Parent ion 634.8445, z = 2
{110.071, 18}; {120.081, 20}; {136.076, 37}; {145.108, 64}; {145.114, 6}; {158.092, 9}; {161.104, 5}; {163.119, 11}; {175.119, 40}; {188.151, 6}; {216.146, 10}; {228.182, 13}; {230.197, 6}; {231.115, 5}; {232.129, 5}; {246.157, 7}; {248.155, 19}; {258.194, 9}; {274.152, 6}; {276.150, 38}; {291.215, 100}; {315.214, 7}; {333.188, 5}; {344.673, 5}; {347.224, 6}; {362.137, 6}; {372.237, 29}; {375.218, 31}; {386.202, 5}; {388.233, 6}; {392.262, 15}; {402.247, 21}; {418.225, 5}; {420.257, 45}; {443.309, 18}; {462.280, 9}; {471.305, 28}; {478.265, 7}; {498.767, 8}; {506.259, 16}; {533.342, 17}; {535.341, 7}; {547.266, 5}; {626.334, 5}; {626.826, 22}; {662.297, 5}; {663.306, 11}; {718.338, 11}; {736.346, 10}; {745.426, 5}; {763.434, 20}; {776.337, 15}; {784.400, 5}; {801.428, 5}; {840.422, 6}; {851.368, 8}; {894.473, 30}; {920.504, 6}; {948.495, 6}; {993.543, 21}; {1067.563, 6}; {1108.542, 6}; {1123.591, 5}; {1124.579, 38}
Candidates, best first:
1. [iTRAQ4plex]-MVMETIEK[iTRAQ4plex]: near certain
PTMs: an iTRAQ 4-plex tag on the N-terminus and an iTRAQ 4-plex tag on K8
Elemental formula: C49[13C]6H97N11[15N]2O16S2
Explained intensity: 49%
Protein's organism: Mus musculus
Observed mass: 1267.674 Da
Order not fixed by the main ion series: E4-T5
Fragment matches: {"intact tag": 145.11, "VM internal": 231.12, "a1": 248.16, "b1": 276.15, "y1": 291.22, "a2": 347.22, "MET internal": 362.14, "b2": 375.22, "y2-H2O": 402.25, "y2": 420.26, "a3": 478.27, "b3": 506.26, "y3": 533.34, "parent-NH3++": 626.33, "b5-H2O": 718.34, "b5": 736.35, "y5-H2O": 745.43, "y5": 763.43, "y6": 894.47, "y7": 993.54}

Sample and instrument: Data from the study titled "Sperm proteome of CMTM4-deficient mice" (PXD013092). Sample from Mus musculus. Sample details: material: sperm; itraq mix: Cmtm4 knockout and wild type. Proteins were cut into peptides with trypsin. The measurements were made on Q Exactive.